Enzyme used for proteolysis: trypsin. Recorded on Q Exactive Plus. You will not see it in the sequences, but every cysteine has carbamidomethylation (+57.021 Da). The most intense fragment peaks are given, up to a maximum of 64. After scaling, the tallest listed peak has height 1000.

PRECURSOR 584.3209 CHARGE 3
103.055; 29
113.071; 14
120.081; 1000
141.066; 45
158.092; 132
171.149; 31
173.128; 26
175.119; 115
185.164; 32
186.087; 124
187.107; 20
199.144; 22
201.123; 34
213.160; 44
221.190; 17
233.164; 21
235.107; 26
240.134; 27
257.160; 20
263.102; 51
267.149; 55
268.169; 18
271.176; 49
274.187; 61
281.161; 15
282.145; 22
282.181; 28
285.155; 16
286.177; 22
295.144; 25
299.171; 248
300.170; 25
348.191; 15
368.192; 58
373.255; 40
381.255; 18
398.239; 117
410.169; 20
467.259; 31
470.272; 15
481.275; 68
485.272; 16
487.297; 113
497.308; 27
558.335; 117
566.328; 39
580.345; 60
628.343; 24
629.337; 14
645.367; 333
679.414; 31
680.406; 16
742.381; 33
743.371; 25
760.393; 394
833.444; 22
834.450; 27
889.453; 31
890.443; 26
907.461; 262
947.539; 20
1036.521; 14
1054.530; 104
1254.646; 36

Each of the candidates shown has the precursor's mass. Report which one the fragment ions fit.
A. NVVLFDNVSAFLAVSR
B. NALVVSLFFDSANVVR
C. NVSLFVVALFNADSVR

B. b and y ions with a match: 1 for A, 14 for B and 2 for C.

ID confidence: 0.99
Assignments:
Imm-F: 120.081
a2: 158.092
internal VV-CO: 171.149
internal SL-CO: 173.128
y1: 175.119
internal LV-CO: 185.164
b2: 186.087
internal VS: 187.107
internal VV: 199.144
internal SL: 201.123
internal LV: 213.160
internal FD-CO: 235.107
y2-NH3: 257.160
internal FD: 263.102
internal FF-CO: 267.149
a3: 271.176
y2: 274.187
b3-H2O: 281.161
b3-NH3: 282.145
internal ANV: 285.155
internal VVS: 286.177
internal FF: 295.144
b3: 299.171
internal SLF: 348.191
y3: 373.255
b4: 398.239
internal FFD: 410.169
y4-NH3: 470.272
y4: 487.297
b5: 497.308
y5: 558.335
b6-H2O: 566.328
y6-NH3: 628.343
y6: 645.367
b7-H2O: 679.414
y7-H2O: 742.381
y7-NH3: 743.371
y7: 760.393
y8-H2O: 889.453
y8-NH3: 890.443
y8: 907.461
y9-H2O: 1036.521
y9: 1054.530
y11: 1254.646